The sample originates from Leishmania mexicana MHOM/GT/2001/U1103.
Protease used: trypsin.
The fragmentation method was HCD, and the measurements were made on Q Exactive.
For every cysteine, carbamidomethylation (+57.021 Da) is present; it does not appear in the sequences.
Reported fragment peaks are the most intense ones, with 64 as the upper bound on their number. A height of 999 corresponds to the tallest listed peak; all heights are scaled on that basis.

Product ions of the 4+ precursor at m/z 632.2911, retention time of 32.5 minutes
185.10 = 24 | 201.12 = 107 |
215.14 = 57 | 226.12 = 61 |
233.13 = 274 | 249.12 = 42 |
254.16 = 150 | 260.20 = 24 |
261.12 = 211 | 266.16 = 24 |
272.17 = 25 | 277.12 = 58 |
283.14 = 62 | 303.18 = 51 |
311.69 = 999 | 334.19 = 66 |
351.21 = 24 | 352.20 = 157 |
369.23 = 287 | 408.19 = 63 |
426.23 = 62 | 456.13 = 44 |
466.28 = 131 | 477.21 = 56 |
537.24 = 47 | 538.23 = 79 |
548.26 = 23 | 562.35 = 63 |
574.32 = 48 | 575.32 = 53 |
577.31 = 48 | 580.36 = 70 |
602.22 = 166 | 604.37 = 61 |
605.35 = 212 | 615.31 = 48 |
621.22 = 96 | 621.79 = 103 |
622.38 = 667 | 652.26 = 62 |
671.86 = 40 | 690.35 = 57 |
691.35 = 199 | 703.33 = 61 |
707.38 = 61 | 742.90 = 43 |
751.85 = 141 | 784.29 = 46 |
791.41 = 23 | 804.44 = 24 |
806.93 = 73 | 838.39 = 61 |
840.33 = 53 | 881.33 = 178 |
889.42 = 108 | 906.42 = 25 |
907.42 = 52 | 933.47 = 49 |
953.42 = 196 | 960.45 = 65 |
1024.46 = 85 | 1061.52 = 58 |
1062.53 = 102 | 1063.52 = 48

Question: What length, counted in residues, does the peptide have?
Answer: 22 residues in total.

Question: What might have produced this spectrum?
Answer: ITHPQGGM(+15.99)DAPYFEDNDPRPPR, probability 0.99

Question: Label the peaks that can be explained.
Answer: b2 = 215.14; internal-PQ = 226.12; internal-PY-CO = 233.13; internal-FE-CO = 249.12; y2-H2O = 254.16; internal-PY = 261.12; y2 = 272.17; internal-FE = 277.12; y5-NH3++ = 303.18; y5++ = 311.69; b3-H2O = 334.19; y3-H2O = 351.21; b3 = 352.20; y3 = 369.23; internal-PYF = 408.19; y7++ = 426.23; b9++ = 477.21; internal-PYFE = 537.24; y9++ = 548.26; b5 = 577.31; internal-PQGGM(+15.99)D = 602.22; y5-NH3 = 605.35; y10++ = 621.79; y5 = 622.38; internal-PYFED = 652.26; b7 = 691.35; y11++ = 703.33; y12++ = 751.85; b8 = 838.39; b9-CH4SO = 889.42; b9 = 953.42; b10-CH4SO = 960.45; b10 = 1024.46